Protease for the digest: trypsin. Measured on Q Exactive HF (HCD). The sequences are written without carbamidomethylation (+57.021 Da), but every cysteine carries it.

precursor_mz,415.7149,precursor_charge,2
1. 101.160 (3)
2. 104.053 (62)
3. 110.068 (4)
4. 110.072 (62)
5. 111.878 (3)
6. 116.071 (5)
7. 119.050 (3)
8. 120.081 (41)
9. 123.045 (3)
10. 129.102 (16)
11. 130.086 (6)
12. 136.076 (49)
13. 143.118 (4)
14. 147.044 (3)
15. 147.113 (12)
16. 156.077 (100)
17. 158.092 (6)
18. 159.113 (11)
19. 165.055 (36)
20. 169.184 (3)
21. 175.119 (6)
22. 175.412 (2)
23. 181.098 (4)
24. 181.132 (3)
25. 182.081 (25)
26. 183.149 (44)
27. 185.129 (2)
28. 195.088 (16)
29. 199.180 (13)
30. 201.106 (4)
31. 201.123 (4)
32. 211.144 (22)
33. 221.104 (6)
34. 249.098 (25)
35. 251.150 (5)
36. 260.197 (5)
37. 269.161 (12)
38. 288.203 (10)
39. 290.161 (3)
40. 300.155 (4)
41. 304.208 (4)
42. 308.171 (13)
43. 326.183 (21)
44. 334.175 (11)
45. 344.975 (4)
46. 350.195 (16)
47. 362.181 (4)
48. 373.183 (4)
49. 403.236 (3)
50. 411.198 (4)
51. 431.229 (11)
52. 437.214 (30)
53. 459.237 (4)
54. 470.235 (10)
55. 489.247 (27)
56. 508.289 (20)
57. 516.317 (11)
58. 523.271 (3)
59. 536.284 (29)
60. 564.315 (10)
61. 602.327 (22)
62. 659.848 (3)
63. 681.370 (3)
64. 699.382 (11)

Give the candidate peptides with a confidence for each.
MPLYGLH
Reliability: secure
Next best: none close

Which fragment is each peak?
104.053 imm M; 110.072 imm H; 136.076 imm Y; 156.077 y1; 183.149 internal PL-28; 201.106 a2; 211.144 internal PL; 251.150 y2-18; 269.161 y2; 308.171 y3-18; 326.183 y3; 334.175 internal LYG; 350.195 y6(2+); 431.229 internal PLYG; 489.247 y4; 602.327 y5; 699.382 y6

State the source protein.
NADH-ubiquinone oxidoreductase chain 4 (MT-ND4, P03905), residues 207 to 213.

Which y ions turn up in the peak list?
y1, y2, y3, y4, y5 and y6.

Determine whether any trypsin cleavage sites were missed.
Missed sites: 0.